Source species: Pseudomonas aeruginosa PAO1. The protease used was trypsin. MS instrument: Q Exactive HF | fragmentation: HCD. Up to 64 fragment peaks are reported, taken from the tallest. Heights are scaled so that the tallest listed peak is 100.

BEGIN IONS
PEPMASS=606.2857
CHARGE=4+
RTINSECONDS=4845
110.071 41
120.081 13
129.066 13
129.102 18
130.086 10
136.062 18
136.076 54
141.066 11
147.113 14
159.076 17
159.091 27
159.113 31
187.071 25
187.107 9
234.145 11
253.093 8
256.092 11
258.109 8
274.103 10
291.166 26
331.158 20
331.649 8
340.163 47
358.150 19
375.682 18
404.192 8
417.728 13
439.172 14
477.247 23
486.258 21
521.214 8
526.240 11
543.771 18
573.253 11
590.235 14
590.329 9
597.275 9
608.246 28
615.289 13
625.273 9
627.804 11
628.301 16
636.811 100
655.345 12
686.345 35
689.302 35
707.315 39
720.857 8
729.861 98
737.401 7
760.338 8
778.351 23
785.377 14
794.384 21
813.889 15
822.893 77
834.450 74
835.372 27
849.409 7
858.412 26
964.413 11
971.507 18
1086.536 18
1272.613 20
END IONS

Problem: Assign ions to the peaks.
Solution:
636.811: y10 2+
729.861: y12 2+
822.893: y14 2+
834.450: y7
136.076: imm. Y
110.071: imm. H
707.315: b6
686.345: y11 2+
689.302: b6-H2O
159.113: internal SV-CO
608.246: b5
835.372: b8
159.091: imm. W
858.412: y15 2+
291.166: y3
187.071: internal GE
477.247: y4
778.351: b7
794.384: y13 2+
486.258: y8 2+
1272.613: y10
358.150: b3
1086.536: y9
543.771: y9 2+
971.507: y8
129.102: y1-H2O
159.076: internal GE-CO
628.301: y10-NH3 2+
813.889: y14-H2O 2+
785.377: y13-H2O 2+
590.235: b5-H2O
439.172: internal WDH
147.113: y1
129.066: internal AG
120.081: imm. F
417.728: y7 2+
964.413: b9
234.145: y2
256.092: internal GES-H2O
627.804: y10-H2O 2+
274.103: internal GES
130.086: y1-NH3
590.329: y5
187.107: internal SV
253.093: internal DH
521.214: b4
720.857: y12-H2O 2+
760.338: b7-H2O
258.109: internal AGE
849.409: y15-H2O 2+
737.401: y6

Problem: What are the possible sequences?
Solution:
* YGHYSVAGESVWDHPFLWGSK | confident

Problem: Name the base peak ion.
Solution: m/z 636.811 is labelled y10 2+, which refers to the last 10 residues (WDHPFLWGSK), charge 2+.

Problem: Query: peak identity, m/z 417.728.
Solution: m/z 417.728 is due to y7 2+, that is, the last 7 residues (PFLWGSK), charge 2+.